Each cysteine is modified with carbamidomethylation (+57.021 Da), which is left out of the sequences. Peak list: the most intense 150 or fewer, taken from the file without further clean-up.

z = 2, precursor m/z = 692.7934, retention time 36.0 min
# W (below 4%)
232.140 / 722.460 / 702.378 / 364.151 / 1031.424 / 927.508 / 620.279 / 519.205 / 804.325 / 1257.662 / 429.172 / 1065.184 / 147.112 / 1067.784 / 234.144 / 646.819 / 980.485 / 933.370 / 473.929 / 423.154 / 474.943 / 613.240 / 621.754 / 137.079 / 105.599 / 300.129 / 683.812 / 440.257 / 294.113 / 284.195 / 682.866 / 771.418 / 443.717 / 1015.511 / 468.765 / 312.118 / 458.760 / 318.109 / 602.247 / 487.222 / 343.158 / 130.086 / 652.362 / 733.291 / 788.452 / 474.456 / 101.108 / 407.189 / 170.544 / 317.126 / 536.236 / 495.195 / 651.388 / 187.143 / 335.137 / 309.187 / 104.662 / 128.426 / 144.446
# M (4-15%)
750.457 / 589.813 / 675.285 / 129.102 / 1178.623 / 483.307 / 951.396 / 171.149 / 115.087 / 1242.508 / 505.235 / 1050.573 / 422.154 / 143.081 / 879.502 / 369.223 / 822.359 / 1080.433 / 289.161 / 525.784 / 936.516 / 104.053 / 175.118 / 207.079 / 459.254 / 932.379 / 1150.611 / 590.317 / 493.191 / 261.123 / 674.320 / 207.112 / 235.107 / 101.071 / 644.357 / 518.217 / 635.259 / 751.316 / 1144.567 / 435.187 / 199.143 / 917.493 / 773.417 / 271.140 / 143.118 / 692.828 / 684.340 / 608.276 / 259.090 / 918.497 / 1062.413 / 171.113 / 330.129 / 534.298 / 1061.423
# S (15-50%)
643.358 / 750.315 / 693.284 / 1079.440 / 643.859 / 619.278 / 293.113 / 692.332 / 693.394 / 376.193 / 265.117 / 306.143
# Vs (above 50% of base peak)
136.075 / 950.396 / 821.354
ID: AAYEEAMNESGGR [0.99]
Chemical formula: C55H85N17O23S
Backbone bonds with an ion: 11 of 12
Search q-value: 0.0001
Protein: Rab-GAP TBC domain-containing protein (AXG93_4625s1060, A0A176VT45)
Taxon: Marchantia polymorpha
Assigned peaks: 175.12 y1, 232.14 y2, 289.16 y3, 376.19 y4, 505.24 y5, 619.28 y6, 750.32 y7, 821.35 y8, 950.40 y9, 1079.44 y10, 1242.51 y11, 621.75 y11++, 143.08 b2, 306.14 b3, 435.19 b4, 635.26 b6, 487.22 y5-H2O, 602.25 y6-NH3, 733.29 y7-NH3, 804.33 y8-NH3, 932.38 y9-H2O, 933.37 y9-NH3, 1061.42 y10-H2O, 1062.41 y10-NH3, 613.24 y11-NH3++, 115.09 a2, 407.19 a4, 207.11 internal AY-CO, 235.11 internal AY, 259.09 internal EE, 265.12 internal YE-CO, 293.11 internal YE, 312.12 internal EEA-H2O, 317.13 internal AMN, 330.13 internal EEA, 364.15 internal AYE, 422.15 internal YEE, 493.19 internal AYEE, 104.05 imm(M), 136.08 imm(Y), 137.08 imm(Y) M+1, 423.15 internal YEE M+1, 620.28 y6 M+1, 751.32 y7 M+1, 822.36 y8 M+1, 951.40 y9 M+1
Further peaks fit a co-eluting peptide: VVQRPAVEGNQMG (2+, m/z 692.85): 199.14 b2, 207.08 y2, 335.14 y3, 651.39 b6, 750.46 b7, 879.50 b8, 1050.57 b10, 1178.62 b11

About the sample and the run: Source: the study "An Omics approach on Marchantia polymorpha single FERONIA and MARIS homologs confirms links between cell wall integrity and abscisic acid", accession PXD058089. Sample from Marchantia polymorpha. Experimental condition: run type: fraction series; material: thallus with rhizoids; pooled conditions: Tak-1, Tak-2, Mpfer-1, Mpmri-1; extract: strong cation exchange fractionation; fraction: SCX fraction 5. Protease: trypsin. The peptide ions were fragmented by HCD; the mass spectrometer was Q Exactive Plus.